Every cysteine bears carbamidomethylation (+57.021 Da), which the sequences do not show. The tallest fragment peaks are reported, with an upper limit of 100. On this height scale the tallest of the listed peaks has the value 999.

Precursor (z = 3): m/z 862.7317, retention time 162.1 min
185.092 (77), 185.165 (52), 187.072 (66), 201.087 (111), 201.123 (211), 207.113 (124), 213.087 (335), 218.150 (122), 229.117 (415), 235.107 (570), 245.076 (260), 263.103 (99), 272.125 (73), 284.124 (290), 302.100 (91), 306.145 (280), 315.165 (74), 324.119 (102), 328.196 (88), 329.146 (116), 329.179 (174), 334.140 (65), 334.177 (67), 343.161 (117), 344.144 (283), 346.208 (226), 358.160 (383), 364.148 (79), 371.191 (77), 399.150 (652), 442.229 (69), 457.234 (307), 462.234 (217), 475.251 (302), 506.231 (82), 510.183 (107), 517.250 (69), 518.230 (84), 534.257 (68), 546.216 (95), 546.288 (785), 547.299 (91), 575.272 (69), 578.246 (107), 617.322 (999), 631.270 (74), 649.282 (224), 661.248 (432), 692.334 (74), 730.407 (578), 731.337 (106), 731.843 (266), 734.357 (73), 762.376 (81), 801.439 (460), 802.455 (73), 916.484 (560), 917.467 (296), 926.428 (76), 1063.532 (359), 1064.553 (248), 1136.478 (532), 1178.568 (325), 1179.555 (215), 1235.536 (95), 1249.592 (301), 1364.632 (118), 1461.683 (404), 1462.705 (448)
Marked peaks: 218.15 is y2, 346.21 is y3, 475.25 is y4, 546.29 is y5, 617.32 is y6, 730.41 is y7, 801.44 is y8, 916.48 is y9, 1063.53 is y10, 1178.57 is y11, 1249.59 is y12, 1364.63 is y13, 1461.68 is y14, 731.34 is y14++, 1179.56 is y22++, 229.12 is b2, 358.16 is b3, 457.23 is b4, 762.38 is b7, 328.20 is y3-H2O, 329.18 is y3-NH3, 201.12 is a2, 185.09 is internal PD-CO, 187.07 is internal DA, 201.09 is internal AE, 207.11 is internal YA-CO, 213.09 is internal PD, 235.11 is internal YA, 245.08 is internal DE, 263.10 is internal DF, 272.13 is internal AAE, 284.12 is internal PDA, 302.10 is internal DAD, 306.15 is internal YAA, 329.15 is internal AEQ, 334.14 is internal ADF, 334.18 is internal VYA, 344.14 is internal DEV, 364.15 is internal YAE, 371.19 is internal DALA, 399.15 is internal PDAD, 546.22 is internal PDADF, 661.25 is internal PDADFD
Peptide matches:
  LDEVYAAYAEPDADFDALAAEQAK (0.99)
Modified residues: none
Formula: C115H168N26O42
Mass error: -3.0 ppm
Bonds covered: 17 of 23
Taxon: Pseudomonas aeruginosa
Residues the ladder does not order: L1-D2, Y5-A7, Y8-E10, A23-K24

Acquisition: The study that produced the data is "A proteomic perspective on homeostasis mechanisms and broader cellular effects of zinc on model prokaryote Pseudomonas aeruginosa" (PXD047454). Origin (species): Pseudomonas aeruginosa PAO1. Sample details: material: cells; medium: M9 minimal medium; time: 16 h (mid-log phase). Cleaved with trypsin. The instrument used was Q Exactive.